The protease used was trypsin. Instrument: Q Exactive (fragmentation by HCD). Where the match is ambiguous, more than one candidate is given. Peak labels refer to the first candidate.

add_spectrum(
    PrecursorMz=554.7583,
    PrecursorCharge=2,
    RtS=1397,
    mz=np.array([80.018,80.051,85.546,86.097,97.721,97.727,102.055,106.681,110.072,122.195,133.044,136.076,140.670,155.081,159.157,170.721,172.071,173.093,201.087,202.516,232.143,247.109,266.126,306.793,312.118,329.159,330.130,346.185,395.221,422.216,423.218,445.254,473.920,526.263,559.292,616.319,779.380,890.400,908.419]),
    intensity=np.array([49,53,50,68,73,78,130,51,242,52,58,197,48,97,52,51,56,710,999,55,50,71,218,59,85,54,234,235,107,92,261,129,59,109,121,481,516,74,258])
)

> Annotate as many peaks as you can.
- y2, 232.14
- y3, 346.19
- y4, 445.25
- y5, 559.29
- y6, 616.32
- y7, 779.38
- y8, 908.42
- b2, 201.09
- b3, 330.13
- y3-17, 329.16
- b3-18, 312.12
- a2, 173.09
- int. GN, 172.07
- immonium E, 102.06
- immonium Y, 136.08

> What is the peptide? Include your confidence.
AEEYGNVNGR, probability 99%

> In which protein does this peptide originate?
cathepsin X (NEMVEDRAFT_v1g117697, A7SGN5), residues 139 to 148.

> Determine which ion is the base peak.
Peak at m/z 201.087, assigned b2: the first 2 residues (AE), charge 1+.

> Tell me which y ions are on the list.
y2, y3, y4, y5, y6, y7 and y8.